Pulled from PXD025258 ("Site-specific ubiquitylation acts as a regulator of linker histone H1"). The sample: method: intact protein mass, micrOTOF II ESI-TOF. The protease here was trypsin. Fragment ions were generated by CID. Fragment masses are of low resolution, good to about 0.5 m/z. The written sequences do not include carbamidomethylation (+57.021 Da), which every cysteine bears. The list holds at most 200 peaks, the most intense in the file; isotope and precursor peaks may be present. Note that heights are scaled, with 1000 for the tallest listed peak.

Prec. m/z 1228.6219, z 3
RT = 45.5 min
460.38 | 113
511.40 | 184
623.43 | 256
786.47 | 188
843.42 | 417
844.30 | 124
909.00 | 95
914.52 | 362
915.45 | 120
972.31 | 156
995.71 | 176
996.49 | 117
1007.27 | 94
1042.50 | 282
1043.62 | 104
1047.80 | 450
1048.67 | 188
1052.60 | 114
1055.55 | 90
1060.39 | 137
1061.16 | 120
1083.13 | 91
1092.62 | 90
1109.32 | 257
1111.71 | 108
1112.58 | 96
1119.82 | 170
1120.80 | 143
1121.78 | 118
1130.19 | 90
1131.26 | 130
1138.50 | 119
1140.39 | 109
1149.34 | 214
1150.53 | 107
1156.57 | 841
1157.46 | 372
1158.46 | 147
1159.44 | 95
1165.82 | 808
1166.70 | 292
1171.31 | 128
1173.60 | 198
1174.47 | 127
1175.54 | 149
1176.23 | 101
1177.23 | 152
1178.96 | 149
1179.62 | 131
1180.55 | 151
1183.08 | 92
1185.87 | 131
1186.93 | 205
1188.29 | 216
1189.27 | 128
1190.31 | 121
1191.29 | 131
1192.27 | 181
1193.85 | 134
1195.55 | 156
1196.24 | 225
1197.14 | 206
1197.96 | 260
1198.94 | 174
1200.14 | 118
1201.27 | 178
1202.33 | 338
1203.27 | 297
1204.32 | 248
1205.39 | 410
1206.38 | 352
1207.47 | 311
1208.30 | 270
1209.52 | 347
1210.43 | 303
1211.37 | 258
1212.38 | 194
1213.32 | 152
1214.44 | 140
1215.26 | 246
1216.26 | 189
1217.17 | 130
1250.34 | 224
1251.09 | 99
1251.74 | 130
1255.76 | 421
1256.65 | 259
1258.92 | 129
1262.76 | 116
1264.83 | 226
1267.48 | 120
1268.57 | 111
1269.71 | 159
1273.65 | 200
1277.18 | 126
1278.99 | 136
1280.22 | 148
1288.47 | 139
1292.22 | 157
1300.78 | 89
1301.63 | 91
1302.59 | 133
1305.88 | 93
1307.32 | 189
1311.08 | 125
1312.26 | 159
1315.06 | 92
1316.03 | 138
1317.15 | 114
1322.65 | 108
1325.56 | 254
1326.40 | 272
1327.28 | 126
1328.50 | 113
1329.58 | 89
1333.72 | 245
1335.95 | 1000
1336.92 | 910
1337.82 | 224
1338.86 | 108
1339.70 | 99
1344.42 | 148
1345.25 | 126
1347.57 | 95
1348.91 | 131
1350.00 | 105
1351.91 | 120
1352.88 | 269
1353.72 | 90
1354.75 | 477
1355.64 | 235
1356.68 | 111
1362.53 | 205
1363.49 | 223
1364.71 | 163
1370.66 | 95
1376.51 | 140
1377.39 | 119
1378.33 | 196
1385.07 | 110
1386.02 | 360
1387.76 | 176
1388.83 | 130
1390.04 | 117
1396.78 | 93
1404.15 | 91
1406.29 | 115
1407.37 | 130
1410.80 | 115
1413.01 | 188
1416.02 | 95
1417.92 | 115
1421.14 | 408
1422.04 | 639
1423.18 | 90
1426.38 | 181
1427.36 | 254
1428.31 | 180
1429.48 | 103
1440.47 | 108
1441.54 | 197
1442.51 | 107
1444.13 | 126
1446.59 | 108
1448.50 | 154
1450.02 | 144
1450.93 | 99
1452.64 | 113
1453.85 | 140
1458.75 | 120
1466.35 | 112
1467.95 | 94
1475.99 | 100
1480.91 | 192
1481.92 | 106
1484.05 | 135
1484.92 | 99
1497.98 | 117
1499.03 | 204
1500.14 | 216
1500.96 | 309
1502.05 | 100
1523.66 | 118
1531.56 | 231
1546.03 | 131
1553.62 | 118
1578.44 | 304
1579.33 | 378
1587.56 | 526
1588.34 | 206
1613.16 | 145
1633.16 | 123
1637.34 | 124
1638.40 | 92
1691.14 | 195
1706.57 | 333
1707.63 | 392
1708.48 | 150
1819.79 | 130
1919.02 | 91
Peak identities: 460.38 y4, 623.43 y5, 786.47 y6, 843.42 y7, 914.52 y8, 1042.50 y9, 1156.57 y10, 1255.76 y11, 1354.75 y12, 1149.34 y20(2+), 1587.56 y27(2+), 511.40 b5, 1273.65 b11, 1387.76 b12, 1109.32 b19(2+), 1165.82 b20(2+), 1215.26 b21(2+), 1264.83 b22(2+), 1386.02 b24(2+), 1421.14 b25(2+), 1450.02 b26(2+), 1531.56 b27(2+), 1691.14 b30(2+), 844.30 y7 M+1, 915.45 y8 M+1, 1043.62 y9 M+1, 1157.46 y10 M+1, 1355.64 y12 M+1, 1388.83 b12 M+1
Peptide call: QLGLVPQEFNFNPFETVQQIVVNQAGYYGVER
Reliability: 90%
Close rivals: none in contention
Monoisotopic mass: 3682.8420 Da; Error: +0.5 ppm; Backbone bonds with an ion: 14 of 31; Order not shown by the fragments: Q1-V5, P6-F11, P13-Q19, G29-V30, E31-R32